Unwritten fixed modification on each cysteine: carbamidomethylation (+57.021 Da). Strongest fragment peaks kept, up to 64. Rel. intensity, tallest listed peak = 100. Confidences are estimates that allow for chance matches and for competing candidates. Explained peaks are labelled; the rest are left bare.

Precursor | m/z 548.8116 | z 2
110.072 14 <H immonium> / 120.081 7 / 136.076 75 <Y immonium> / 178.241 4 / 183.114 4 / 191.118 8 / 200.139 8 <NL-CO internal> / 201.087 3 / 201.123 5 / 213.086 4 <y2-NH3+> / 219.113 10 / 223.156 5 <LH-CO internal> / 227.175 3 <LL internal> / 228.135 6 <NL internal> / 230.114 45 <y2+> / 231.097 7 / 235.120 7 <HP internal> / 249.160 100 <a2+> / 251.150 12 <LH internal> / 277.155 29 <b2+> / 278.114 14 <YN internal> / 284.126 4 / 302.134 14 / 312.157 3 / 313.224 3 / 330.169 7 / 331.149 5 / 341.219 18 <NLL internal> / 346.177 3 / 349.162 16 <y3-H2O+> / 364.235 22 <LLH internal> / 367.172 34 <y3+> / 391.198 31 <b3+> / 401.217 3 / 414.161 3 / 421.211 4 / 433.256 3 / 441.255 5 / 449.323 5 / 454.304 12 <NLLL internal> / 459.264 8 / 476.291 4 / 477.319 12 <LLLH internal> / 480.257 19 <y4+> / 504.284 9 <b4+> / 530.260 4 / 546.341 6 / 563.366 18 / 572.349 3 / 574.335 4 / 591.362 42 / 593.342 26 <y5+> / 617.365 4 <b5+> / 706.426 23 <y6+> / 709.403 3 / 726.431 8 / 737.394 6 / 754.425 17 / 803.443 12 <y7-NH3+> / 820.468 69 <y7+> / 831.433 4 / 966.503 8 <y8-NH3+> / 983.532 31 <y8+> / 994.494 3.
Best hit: IYNLLLHPN (99%)
Molecular formula: C52H81N13O13 | Precursor mass error: +0.9 ppm | Backbone bonds with an ion: 7 of 8 | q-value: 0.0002

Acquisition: Sample species: Moorella thermoacetica ATCC 39073. Sample details: strain: ATCC 39073. The peptides come from proteins digested with trypsin. MS instrument: Orbitrap Fusion Lumos | fragmentation: HCD.